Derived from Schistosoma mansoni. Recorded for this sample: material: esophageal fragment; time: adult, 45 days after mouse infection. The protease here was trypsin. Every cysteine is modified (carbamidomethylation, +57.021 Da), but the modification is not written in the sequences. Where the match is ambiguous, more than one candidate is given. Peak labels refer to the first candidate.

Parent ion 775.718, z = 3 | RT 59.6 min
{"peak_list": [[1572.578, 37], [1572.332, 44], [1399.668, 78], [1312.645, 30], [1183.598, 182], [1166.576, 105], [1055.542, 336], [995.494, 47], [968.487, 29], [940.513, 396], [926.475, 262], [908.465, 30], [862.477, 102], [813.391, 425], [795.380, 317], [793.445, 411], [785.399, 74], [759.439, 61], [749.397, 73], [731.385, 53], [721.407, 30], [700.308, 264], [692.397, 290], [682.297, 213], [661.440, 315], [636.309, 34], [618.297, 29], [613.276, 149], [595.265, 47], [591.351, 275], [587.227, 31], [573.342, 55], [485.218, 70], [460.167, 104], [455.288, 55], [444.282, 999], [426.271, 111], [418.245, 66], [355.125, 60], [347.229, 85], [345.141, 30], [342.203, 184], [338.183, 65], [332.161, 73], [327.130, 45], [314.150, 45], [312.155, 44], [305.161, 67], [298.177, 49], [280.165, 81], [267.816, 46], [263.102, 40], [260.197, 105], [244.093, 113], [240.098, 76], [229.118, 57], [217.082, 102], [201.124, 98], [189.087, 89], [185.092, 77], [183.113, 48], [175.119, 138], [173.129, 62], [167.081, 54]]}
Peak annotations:
m/z 260.20: y2
m/z 347.23: y3
m/z 444.28: y4
m/z 591.35: y5
m/z 692.40: y6
m/z 793.45: y7
m/z 940.51: y8
m/z 1055.54: y9
m/z 1183.60: y10
m/z 1312.65: y11
m/z 1399.67: y12
m/z 201.12: b2
m/z 338.18: b3
m/z 485.22: b4
m/z 613.28: b5
m/z 700.31: b6
m/z 813.39: b7
m/z 926.48: b8
m/z 426.27: y4-H2O
m/z 573.34: y5-H2O
m/z 1166.58: y10-NH3
m/z 183.11: b2-H2O
m/z 595.27: b5-H2O
m/z 636.31: b6-CH4SO
m/z 682.30: b6-H2O
m/z 749.40: b7-CH4SO
m/z 795.38: b7-H2O
m/z 862.48: b8-CH4SO
m/z 908.47: b8-H2O
m/z 995.49: b9-H2O
m/z 173.13: a2
m/z 785.40: a7
m/z 167.08: int PS-H2O
m/z 185.09: int PS
m/z 189.09: int SE-CO
m/z 217.08: int SE
m/z 244.09: int QD
m/z 263.10: int DF
m/z 280.17: int PSL-H2O
m/z 298.18: int PSL
m/z 314.15: int FPS-H2O
m/z 327.13: int SEQ-H2O
m/z 332.16: int FPS
m/z 345.14: int SEQ
m/z 460.17: int SEQD
Suggested sequence: LSHM[Oxidation]QSILSEQDFTTFPSLK, firm
Mods: oxidation on M4; Matched intensity: 83%; Bond coverage: 17 of 19; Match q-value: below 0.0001; Protein: Eh domain containing/past-1-related (A0A3Q0KCZ7); Position in protein: 350-369; Neutral mass: 2324.132 Da; Stretches of unproven order: L1-S2, L19-K20